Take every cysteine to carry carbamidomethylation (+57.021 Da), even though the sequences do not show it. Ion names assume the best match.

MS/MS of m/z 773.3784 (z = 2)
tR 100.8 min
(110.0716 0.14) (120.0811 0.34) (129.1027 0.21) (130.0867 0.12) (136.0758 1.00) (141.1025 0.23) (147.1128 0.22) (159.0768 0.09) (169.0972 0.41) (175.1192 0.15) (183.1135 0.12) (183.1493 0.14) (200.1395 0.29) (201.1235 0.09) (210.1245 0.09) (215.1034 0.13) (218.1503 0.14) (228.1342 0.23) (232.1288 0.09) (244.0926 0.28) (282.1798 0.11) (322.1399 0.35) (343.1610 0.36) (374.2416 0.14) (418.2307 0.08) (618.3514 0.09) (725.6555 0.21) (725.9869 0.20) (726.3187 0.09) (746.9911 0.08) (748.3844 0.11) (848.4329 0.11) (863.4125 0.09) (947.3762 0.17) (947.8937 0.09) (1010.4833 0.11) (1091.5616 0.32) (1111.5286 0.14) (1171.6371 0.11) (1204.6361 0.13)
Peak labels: 147.1128 y1, 218.1503 y2, 374.2416 y4, 748.3844 y8, 863.4125 y9, 1010.4833 y10, 1111.5286 y11, 159.0768 b2, 322.1399 b3, 129.1027 y1-H2O, 130.0867 y1-NH3, 200.1395 y2-H2O, 201.1235 y2-NH3, 228.1342 internal GVA, 343.1610 internal DGVA, 120.0811 Imm-F, 136.0758 Imm-Y
Peptide call: TGYLTFDGTTDGVAK
Estimated probability: 99%
Not ruled out: none found
Mods: none
Formula: C68H104N16O25
Monoisotopic mass: 1544.7359 Da
Backbone bonds with an ion: 9 of 14
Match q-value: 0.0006
Source protein: Basement membrane proteoglycan (unc-52, Q06561)
Order not fixed by the main ion series: T1-G2, G8-D11, G12-V13

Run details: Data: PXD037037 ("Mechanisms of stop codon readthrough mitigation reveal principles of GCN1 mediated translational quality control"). The study's record names Caenorhabditis elegans and Homo sapiens. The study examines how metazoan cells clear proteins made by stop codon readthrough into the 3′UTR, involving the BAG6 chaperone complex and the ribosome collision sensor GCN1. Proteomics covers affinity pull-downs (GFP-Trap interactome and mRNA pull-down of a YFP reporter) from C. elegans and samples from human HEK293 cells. The peptides result from digestion with trypsin. For these measurements the instrument was Q Exactive HF and fragmentation was done by HCD.